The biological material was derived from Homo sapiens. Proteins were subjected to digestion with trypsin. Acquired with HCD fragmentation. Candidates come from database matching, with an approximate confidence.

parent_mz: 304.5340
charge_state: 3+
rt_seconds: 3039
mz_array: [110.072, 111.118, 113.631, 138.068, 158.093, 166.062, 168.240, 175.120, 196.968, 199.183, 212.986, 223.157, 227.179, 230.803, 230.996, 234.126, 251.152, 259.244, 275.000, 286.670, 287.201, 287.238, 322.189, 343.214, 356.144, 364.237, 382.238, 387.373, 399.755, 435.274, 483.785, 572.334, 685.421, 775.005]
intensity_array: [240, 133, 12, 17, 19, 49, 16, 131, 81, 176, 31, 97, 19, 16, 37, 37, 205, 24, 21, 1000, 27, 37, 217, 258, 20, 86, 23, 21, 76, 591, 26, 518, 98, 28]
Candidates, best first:
#1 LLLHLFR (very high, 99%)
Mods: none
Precursor error: +5.4 ppm
Matched intensity: 85%
Source protein: Mediator of RNA polymerase II transcription subunit 12-like protein (MED12L, Q86YW9)
Position in protein: 1131-1137
Taxon: Homo sapiens
Ions assigned: {"175.120": "y1 +R", "322.189": "y2 +F", "435.274": "y3 +L", "572.334": "y4 +H", "286.670": "y4^2", "685.421": "y5 +L", "343.214": "y5^2", "399.755": "y6^2 +L", "227.179": "b2 +LL", "158.093": "y1-NH3", "199.183": "a2", "223.157": "internal LH-CO", "251.152": "internal LH", "364.237": "internal LLH", "110.072": "Imm-H"}